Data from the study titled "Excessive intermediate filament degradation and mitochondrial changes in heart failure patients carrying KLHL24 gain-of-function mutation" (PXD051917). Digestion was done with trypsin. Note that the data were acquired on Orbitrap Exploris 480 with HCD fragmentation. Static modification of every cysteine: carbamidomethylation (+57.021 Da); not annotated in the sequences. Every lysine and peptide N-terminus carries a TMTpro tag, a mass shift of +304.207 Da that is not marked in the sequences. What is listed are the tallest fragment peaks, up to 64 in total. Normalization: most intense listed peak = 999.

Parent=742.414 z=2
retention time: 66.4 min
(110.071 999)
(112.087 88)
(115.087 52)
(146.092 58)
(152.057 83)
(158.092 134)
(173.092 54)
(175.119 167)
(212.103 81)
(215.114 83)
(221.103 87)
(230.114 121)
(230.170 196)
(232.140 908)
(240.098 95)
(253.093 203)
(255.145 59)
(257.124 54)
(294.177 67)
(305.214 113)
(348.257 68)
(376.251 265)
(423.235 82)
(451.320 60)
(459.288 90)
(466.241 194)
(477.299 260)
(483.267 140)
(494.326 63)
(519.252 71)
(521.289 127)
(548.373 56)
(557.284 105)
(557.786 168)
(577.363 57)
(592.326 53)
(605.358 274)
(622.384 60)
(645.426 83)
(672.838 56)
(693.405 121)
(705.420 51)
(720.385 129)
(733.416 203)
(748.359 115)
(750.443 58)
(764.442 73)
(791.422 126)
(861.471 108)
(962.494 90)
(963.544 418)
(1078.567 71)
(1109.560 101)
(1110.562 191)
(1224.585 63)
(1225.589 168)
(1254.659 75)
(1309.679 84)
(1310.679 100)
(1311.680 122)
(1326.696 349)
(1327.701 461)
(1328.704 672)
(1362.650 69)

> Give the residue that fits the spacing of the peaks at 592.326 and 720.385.
Observed difference: 128.059. Matching residue: glutamine (Q). Residue mass: 128.059.

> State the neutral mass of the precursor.
Subtract 1.00728 from the m/z and multiply the result by 2: 1482.813 Da.

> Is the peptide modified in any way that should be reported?
No, nothing to report.

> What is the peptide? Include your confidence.
1. TDAQAPLPGGPR: confident, 99%

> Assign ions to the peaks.
  112.087 imm. R-NH3
  158.092 y1-NH3
  175.119 y1
  212.103 int PGG
  255.145 y2-NH3
  305.214 whole tag
  466.241 y5-NH3
  483.267 y5
  521.289 b2
  592.326 b3
  693.405 y7
  720.385 b4
  764.442 y8
  791.422 b5
  963.544 y10
  1078.567 y11
Likely interfering peptide: ATQQQHDFTLTQTADGR/3 at m/z 741.38, with y2 232.140, b2 477.299, y5 519.252, b3 605.358, b4 733.416, y7 748.359, b5 861.471, y9 962.494, y10 1109.560, y11 1224.585